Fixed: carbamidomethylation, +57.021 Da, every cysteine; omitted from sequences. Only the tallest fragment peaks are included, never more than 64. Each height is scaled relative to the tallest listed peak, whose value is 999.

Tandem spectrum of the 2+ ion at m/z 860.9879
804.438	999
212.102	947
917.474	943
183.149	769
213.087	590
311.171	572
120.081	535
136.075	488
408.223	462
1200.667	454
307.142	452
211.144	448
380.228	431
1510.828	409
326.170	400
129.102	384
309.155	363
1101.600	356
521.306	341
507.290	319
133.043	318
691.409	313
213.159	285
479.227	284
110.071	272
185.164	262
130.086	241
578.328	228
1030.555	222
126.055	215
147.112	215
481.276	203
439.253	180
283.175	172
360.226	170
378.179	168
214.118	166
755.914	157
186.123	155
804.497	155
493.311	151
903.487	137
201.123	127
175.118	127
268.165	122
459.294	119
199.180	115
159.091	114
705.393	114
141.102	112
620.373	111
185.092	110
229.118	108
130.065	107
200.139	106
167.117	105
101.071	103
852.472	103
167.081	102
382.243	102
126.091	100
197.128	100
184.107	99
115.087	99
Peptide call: LPPNVVAIPDLLTACK
Certainty: confident, 99%
Calculated mass: 1719.9593 Da
Mass error: +1.1 ppm
Matched intensity: 74%
Bonds covered: 11 of 15
Protein match: Glycerol-3-phosphate dehydrogenase [NAD(+)] (Bm13970, A0A1I9G4K6)
Species: Brugia malayi
Measured neutral mass: 1719.961 Da
What each peak is:
804.438	999 (y15++)
212.102	947 (int PN)
917.474	943 (y8)
183.149	769 (a2)
213.087	590 (int PD)
311.171	572 (int PNV)
120.081	535 (?)
136.075	488 (?)
408.223	462 (int PPNV)
1200.667	454 (y11)
307.142	452 (y2)
211.144	448 (b2)
380.228	431 (?)
1510.828	409 (y14)
326.170	400 (int IPD)
129.102	384 (y1-H2O)
309.155	363 (int PPN)
1101.600	356 (y10)
521.306	341 (b5)
507.290	319 (int PPNVV)
133.043	318 (Imm-C(cam))
691.409	313 (b7)
213.159	285 (?)
479.227	284 (y4)
110.071	272 (?)
185.164	262 (?)
130.086	241 (y1-NH3)
578.328	228 (int PPNVVA)
1030.555	222 (y9)
126.055	215 (?)
147.112	215 (y1)
481.276	203 (int PNVVA)
439.253	180 (int IPDL)
283.175	172 (?)
360.226	170 (?)
378.179	168 (y3)
214.118	166 (int NV)
755.914	157 (y14++)
186.123	155 (int NV-CO)
804.497	155 (b8)
493.311	151 (a5)
903.487	137 (?)
201.123	127 (int DL-CO)
175.118	127 (?)
268.165	122 (?)
459.294	119 (?)
199.180	115 (?)
159.091	114 (?)
705.393	114 (y6)
141.102	112 (?)
620.373	111 (b6)
185.092	110 (int PD-CO)
229.118	108 (int DL)
130.065	107 (?)
200.139	106 (?)
167.117	105 (?)
101.071	103 (?)
852.472	103 (p-NH3++)
167.081	102 (?)
382.243	102 (?)
126.091	100 (?)
197.128	100 (?)
184.107	99 (int PN-CO)
115.087	99 (?)

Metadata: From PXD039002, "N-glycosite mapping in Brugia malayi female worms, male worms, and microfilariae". organism=Brugia malayi. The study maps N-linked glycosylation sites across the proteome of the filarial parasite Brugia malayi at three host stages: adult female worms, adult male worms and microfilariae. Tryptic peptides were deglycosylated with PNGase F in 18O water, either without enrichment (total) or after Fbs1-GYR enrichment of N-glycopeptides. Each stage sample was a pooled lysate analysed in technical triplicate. Sample conditions: material: microfilariae; time: microfilariae; treatment: PNGase F deglycosylation in 18O water; extract: total tryptic peptides (no enrichment). The digesting enzyme was trypsin. Instrument: Q Exactive; fragmentation: HCD.